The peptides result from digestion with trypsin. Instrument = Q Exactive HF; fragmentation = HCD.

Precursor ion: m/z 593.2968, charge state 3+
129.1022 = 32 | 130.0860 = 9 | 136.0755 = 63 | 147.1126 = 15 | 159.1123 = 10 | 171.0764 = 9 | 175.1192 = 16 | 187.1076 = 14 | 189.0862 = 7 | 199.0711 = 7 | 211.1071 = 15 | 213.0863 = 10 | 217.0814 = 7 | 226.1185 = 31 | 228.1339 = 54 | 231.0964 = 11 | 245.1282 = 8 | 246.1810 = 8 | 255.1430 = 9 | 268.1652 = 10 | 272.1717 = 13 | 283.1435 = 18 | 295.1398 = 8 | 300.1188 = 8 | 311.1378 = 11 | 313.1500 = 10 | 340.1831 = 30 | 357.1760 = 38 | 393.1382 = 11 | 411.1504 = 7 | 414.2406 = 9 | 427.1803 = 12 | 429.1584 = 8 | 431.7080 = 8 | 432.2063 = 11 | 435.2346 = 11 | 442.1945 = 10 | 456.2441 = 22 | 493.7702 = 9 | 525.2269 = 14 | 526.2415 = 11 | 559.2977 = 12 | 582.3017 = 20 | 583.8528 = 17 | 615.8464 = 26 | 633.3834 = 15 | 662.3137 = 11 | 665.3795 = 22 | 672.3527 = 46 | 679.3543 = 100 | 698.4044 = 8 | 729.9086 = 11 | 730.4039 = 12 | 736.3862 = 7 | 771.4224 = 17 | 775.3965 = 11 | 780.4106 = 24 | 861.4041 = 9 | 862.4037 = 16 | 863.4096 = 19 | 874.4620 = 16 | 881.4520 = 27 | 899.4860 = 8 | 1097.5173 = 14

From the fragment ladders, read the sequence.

Given a precursor m/z of 593.2968 and a charge of 3+, the neutral mass equals 1776.869 Da.

Stepping through the y ions from the C-terminus, beginning from water plus a proton (19.018):
y1 175.1192: +156.1014 = R
y2 272.1717: +97.0525 = P
y3 435.2346: +163.0629 = Y
y4 582.3017: +147.0671 = F
y5 679.3543: +97.0526 = P
y6 780.4106: +101.0563 = T
y7 881.4520: +101.0414 = T
y9 1097.5173: +216.0653 = maybe D + T, or E + S; order not shown
Delta (MH+ - last y): 680.36 = an unassigned stretch

For the b series, read from the N-terminus and start from a proton (1.007):
b2 228.1339: +227.1266 = maybe A + R, or L/I + N, or Q + V; order not shown
b3 357.1760: +129.0421 = E
b4 456.2441: +99.0681 = V

Given the precursor mass, the b ion at 456.2441 and the y ion at 1097.5173 break bonds that are 225.12 apart: maybe P + Q; order not shown

From these steps alone: [gap 227.1266]EV[gap 225.12][gap 216.0653]TTPFYPR.

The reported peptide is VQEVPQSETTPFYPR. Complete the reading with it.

227.1266 Da is VQ, whose residues add up to 227.127.
225.12 Da is PQ, whose residues add up to 225.111.
216.0653 Da is SE, whose residues add up to 216.075.
Total: 1776.868 Da calculated, 1776.869 Da from the precursor.

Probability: 0.99
Ions assigned: 136.0755 is immonium Y, 175.1192 is y1, 189.0862 is int. SE-CO, 199.0711 is int. SE-H2O, 211.1071 is b2-NH3, 213.0863 is int. ET-H2O, 217.0814 is int. SE, 226.1185 is int. PQ, 228.1339 is b2, 231.0964 is int. ET, 245.1282 is int. PF, 255.1430 is y2-NH3, 272.1717 is y2, 283.1435 is y4-NH3^2+, 295.1398 is int. PQS-H2O, 311.1378 is int. FY, 313.1500 is int. PQS, 340.1831 is y5^2+, 357.1760 is b3, 435.2346 is y3, 442.1945 is int. PQSE, 456.2441 is b4, 582.3017 is y4, 679.3543 is y5, 780.4106 is y6, 881.4520 is y7, 1097.5173 is y9